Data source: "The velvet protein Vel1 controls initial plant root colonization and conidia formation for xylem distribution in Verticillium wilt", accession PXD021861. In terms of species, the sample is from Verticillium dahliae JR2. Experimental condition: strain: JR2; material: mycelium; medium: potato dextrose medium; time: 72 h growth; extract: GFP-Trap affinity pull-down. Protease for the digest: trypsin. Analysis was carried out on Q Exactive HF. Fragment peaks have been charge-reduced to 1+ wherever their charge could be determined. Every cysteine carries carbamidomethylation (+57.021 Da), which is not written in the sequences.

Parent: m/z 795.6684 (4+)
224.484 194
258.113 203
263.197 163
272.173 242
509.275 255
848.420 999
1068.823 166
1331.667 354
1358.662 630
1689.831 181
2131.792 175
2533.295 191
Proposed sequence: DAALEVTNVGLLVPVSGSVPENAVSTWEIGR, tentative, 60%; else something unlisted, tentative, 40%
Identified fragments: 848.420 y7 | 1358.662 y12 | 258.113 b3